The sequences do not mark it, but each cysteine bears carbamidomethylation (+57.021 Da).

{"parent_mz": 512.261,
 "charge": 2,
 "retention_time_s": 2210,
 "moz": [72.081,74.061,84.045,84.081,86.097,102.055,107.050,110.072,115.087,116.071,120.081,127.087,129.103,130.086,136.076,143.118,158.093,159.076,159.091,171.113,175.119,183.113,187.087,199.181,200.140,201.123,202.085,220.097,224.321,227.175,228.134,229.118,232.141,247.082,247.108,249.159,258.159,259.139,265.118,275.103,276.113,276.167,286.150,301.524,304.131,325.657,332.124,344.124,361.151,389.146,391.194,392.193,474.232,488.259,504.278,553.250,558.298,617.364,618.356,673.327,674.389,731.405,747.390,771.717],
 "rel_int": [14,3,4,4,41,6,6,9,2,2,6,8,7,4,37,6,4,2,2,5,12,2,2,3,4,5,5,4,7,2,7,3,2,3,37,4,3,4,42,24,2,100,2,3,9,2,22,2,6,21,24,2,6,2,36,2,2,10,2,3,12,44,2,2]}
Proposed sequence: EYGGLLDTR [99%]
Modifications: none
Formula: C44H70N12O16
Monoisotopic mass: 1022.5033 Da
Share of listed intensity explained: 72%
Bond coverage: 7 of 8
Source protein: Fumarate reductase/succinate dehydrogenase flavoprotein subunit (OGH68_33750, A0ABY6IG16)
Position in protein: 147-155
Precursor neutral mass: 1022.507 Da
Residues the ladder does not order: E1-Y2
Peaks accounted for:
  74.061 imm. T
  84.045 imm. E-H2O
  86.097 imm. L/I
  102.055 a1
  136.076 imm. Y
  143.118 int GL-CO
  158.093 y1-NH3
  171.113 int GL
  175.119 y1
  199.181 int LL-CO
  201.123 int LD-CO
  227.175 int LL
  228.134 int GGL
  229.118 int LD
  258.159 y2-H2O
  259.139 y2-NH3
  265.118 a2
  275.103 b2-H2O
  276.167 y2
  332.124 b3-H2O
  389.146 b4-H2O
  391.194 y3
  504.278 y4
  617.364 y5
  674.389 y6
  731.405 y7

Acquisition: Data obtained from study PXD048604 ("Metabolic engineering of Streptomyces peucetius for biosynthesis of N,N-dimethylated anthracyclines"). organism=Streptomyces peucetius subsp. caesius. Proteins were proteolysed with trypsin. Data were collected with HCD fragmentation on Q Exactive HF.